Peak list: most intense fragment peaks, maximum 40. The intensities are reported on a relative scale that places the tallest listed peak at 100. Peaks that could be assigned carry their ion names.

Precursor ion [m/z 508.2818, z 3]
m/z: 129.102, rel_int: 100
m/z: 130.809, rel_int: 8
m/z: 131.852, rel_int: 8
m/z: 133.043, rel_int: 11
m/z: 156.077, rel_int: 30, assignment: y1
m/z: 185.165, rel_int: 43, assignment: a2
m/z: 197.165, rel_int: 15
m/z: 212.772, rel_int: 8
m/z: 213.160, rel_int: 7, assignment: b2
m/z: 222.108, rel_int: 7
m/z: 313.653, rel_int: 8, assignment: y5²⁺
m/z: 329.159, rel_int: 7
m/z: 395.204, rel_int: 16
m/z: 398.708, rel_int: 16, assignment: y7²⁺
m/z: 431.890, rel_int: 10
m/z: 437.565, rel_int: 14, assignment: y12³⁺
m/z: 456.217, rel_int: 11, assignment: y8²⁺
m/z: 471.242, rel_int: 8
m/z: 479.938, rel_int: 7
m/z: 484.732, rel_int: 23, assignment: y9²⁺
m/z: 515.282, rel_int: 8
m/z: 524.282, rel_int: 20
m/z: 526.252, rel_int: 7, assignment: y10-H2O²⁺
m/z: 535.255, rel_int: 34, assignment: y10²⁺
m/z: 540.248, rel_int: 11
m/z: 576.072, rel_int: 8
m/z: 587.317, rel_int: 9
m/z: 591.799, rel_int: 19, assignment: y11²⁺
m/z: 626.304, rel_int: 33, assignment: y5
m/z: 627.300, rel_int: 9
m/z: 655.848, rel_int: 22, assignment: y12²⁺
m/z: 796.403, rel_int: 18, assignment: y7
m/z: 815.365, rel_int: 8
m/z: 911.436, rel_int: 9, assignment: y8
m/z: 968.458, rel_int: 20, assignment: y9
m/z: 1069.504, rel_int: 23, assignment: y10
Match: VIKLTGN(deam)GLGERQH
Conf.: secure, 99%
Calculated mass: 1521.8263 Da | Intensity explained: 55% | Cleavages seen: 8 of 13 | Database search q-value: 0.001 | Source protein: Uncharacterized protein LOC113507617 (LOC113507617, A0A7E5X1D7) | Protein positions: 2-15 | Observed mass: 1521.824 Da | Order taken from the database: V1-I2, G8-L9, G10-Q13

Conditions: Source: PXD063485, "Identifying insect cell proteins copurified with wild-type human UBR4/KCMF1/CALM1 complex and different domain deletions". Material from Trichoplusia ni was analysed. Recorded for this sample: strain: High Five cells; material: purified recombinant human UBR4/KCMF1/CALM1 complex with copurified insect proteins; extract: HisTrap affinity and size-exclusion purification. The protease used was Asp-N. Data were collected with HCD fragmentation on Orbitrap Exploris 480.